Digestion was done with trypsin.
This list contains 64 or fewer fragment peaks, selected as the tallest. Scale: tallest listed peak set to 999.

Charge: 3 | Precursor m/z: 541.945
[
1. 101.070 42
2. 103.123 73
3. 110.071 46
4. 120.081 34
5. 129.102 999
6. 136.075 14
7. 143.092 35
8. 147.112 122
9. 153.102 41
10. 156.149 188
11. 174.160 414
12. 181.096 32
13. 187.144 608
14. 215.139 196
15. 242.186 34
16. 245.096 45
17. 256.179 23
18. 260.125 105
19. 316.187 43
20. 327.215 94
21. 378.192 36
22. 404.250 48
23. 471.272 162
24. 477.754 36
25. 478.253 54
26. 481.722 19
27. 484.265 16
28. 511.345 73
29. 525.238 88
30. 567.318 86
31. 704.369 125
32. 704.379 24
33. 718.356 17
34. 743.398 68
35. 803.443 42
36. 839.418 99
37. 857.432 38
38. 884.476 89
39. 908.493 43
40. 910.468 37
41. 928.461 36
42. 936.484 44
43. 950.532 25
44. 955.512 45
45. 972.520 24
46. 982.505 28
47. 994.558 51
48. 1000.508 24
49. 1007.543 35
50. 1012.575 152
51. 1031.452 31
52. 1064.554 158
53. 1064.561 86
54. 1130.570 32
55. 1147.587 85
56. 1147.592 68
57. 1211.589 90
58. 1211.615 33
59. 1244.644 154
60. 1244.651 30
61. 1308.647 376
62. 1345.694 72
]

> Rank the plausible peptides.
1) TITPM[Oxidation]GGFVHYGSIK	0.99

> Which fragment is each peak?
immonium H (110.071) | immonium F (120.081) | y1-H2O (129.102) | immonium Y (136.075) | y1 (147.112) | a2 (187.144) | b2 (215.139) | y2-H2O (242.186) | b3 (316.187) | y4 (404.250) | y5 (567.318) | y6 (704.369) | y7 (803.443) | y9 (1007.543) | y10 (1064.554) | y11-CH4SO (1147.592) | y11 (1211.589) | y12-CH4SO (1244.644) | y12 (1308.647) | y13-CH4SO (1345.694)

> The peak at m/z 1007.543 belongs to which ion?
What appears at m/z 1007.543 is y9, namely the last 9 residues (GFVHYGSIK), charge 1+.

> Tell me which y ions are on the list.
y1, y4, y5, y6, y7, y9, y10, y11 and y12.

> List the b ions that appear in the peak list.
b2 and b3.